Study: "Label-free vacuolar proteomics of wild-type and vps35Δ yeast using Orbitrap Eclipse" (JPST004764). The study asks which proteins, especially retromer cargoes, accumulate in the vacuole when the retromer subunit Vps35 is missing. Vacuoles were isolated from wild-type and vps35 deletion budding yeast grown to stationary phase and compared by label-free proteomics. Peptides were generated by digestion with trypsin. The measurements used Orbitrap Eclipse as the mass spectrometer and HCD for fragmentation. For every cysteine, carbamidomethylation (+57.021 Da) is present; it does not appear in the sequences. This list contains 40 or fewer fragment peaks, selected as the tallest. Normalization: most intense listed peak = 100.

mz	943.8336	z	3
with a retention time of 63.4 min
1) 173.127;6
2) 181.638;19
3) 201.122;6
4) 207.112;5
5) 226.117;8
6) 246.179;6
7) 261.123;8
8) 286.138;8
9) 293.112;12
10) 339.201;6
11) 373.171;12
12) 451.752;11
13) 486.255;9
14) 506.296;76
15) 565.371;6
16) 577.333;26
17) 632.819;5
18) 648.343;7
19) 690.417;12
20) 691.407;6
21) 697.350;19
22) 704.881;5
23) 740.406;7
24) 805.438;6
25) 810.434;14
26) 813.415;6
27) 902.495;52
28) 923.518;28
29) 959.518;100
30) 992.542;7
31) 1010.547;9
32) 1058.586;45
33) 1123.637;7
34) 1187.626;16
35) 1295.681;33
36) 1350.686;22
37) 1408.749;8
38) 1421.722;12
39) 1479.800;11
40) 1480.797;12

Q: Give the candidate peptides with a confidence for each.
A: DDKPQILISIGDIAYEVGPDIAPYVK
Reliability: 99%

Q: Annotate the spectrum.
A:
- 173.127: int IS-CO
- 201.122: int IS
- 226.117: int PQ
- 246.179: y2
- 261.123: int PY
- 286.138: int IGD
- 293.112: int YE
- 339.201: int PQI
- 373.171: int SIGD
- 451.752: y8^2
- 506.296: y4
- 565.371: int PQILI
- 577.333: y5
- 648.343: b12^2
- 690.417: y6
- 697.350: b6
- 704.881: b13^2
- 740.406: b14^2
- 805.438: y7
- 810.434: b7
- 813.415: b15-NH3^2
- 902.495: y8
- 923.518: b8
- 959.518: y9
- 992.542: b9-H2O
- 1010.547: b9
- 1058.586: y10
- 1123.637: b10
- 1187.626: y11
- 1295.681: b12
- 1350.686: y12
- 1421.722: y13
- 1479.800: b14
- 1480.797: b14 M+1

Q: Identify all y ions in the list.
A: y2, y4, y5, y6, y7, y8, y9, y10, y11, y12 and y13.

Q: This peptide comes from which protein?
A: Serine/threonine-protein kinase TOR1 (TOR1, P35169), residues 403 to 428.